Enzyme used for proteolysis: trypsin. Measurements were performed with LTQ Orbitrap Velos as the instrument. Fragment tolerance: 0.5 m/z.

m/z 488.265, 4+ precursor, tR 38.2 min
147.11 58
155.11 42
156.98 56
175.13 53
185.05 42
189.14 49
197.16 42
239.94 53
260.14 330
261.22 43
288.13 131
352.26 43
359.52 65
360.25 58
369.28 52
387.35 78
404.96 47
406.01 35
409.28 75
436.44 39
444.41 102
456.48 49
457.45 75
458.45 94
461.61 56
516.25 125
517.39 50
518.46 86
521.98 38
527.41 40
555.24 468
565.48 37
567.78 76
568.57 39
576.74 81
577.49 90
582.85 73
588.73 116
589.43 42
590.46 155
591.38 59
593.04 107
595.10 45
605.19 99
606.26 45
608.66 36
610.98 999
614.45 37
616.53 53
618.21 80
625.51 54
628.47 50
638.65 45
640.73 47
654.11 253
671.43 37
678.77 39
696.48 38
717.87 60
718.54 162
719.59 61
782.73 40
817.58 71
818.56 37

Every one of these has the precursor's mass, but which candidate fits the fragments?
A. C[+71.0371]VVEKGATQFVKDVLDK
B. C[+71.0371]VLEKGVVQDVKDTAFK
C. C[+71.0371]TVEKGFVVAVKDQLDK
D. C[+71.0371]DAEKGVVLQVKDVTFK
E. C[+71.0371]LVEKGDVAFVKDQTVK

E, peptide C[+71.0371]LVEKGDVAFVKDQTVK. Matched ions (b and y): 7 for A, 12 for B, 5 for C, 9 for D and 23 for E.

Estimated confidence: probable, 90%
Ions assigned:
260.14 a2
288.13 b2
369.28 b3-H2O
387.35 b3
458.45 b8²⁺
516.25 b4 or y14-H2O³⁺
518.46 y9²⁺
555.24 y15³⁺
590.46 y5
591.38 y5+i
593.04 y16³⁺
625.51 y11²⁺
654.11 y12²⁺
718.54 y6
719.59 y6+i
817.58 y7
818.56 y7+i